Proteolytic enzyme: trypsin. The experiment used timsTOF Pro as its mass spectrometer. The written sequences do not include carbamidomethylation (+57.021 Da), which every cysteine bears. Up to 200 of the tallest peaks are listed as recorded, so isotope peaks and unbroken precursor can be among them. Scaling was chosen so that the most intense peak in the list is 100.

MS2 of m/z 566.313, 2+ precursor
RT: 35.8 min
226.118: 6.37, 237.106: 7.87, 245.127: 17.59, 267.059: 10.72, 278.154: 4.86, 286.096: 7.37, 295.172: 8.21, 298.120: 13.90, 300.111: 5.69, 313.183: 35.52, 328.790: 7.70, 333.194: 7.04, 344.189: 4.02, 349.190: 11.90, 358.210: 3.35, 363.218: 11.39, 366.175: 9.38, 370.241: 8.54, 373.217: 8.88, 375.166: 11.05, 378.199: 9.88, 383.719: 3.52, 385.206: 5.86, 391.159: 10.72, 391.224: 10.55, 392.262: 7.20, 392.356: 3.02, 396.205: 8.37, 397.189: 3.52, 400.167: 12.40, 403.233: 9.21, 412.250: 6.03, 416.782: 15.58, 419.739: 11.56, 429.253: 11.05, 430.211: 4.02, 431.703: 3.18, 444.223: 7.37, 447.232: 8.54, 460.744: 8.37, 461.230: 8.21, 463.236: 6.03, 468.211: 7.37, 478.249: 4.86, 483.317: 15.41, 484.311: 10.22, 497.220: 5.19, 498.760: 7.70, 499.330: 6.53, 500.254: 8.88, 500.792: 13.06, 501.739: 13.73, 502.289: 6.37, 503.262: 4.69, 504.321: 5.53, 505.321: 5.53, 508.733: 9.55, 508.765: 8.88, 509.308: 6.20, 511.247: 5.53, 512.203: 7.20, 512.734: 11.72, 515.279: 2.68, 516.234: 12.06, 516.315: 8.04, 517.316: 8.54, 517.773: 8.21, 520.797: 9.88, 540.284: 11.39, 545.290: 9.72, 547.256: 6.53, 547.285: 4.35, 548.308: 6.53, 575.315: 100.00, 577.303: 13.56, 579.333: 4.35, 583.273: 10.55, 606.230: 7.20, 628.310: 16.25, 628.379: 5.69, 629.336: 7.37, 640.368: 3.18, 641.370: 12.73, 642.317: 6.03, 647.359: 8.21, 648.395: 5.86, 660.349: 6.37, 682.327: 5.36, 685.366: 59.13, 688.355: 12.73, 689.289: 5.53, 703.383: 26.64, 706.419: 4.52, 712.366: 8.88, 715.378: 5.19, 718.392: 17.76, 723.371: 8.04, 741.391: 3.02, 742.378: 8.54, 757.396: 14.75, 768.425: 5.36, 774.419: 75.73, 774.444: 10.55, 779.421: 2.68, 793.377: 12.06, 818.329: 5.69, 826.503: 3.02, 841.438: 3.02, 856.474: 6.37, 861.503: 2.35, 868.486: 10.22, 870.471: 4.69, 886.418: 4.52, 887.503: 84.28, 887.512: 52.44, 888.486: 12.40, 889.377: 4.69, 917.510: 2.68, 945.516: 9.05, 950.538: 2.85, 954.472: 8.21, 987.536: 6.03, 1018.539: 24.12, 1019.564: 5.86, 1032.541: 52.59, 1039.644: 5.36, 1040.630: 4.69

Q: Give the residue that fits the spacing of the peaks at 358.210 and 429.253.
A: The peaks are 71.043 apart, matching alanine (A) with residue mass 71.037.

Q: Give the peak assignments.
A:
575.32  y5
703.38  y6
774.42  y7
887.50  y8
1018.54  y9
245.13  b2
358.21  b3
429.25  b4
741.39  b7
685.37  y6-H2O
757.40  y7-NH3
870.47  y8-NH3
540.28  b5-NH3

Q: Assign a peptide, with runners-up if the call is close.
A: LMLAQPSMIK [0.99]

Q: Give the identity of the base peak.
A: The peak at m/z 575.315 comes from y5, that is, the last 5 residues (PSMIK), charge 1+.

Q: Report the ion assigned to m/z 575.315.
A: The identity of the m/z 575.315 peak is y5: the last 5 residues (PSMIK), charge 1+.

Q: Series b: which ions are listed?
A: b2, b3, b4 and b7.

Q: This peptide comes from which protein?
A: Spx/MgsR-related protein (CCNA_01714, A0A0H3CA40), residues 82 to 91.